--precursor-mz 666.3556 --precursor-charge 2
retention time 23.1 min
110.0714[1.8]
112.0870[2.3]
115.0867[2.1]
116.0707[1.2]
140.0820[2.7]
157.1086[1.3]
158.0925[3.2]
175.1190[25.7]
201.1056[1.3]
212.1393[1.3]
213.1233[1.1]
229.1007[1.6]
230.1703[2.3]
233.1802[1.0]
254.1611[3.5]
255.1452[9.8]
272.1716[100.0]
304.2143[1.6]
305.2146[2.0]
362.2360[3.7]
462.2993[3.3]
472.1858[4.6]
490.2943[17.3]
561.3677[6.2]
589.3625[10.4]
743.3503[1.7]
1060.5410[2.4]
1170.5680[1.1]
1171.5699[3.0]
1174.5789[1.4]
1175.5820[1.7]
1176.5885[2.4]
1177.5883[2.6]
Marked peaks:
ion	m/z
imm R-NH3	112.0870
y1-H2O	157.1086
y1-NH3	158.0925
y1	175.1190
internal-PM-CO	201.1056
internal-PM	229.1007
y2-H2O	254.1611
y2-NH3	255.1452
y2	272.1716
whole tag	305.2146
b1	362.2360
a2	462.2993
internal-PMQD	472.1858
b2	490.2943
a3	561.3677
b3	589.3625
y6	743.3503
b7	1060.5410
Candidate sequences:
1. (+304.21)-GQVPMQDPR [0.99]
Theoretical neutral mass: 1330.6988 Da | Matched intensity: 88% | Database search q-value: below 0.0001 | Source protein: Cleavage stimulation factor subunit 2 (CSTF2, P33240) | Order taken from the database: P4-D7

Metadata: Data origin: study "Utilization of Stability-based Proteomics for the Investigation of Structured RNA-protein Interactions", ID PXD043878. The biological material was derived from Homo sapiens. Sample conditions: strain: LNCaP; material: nuclear lysate. Digestion enzyme: trypsin. Acquisition details: instrument Orbitrap Exploris 480, fragmentation HCD.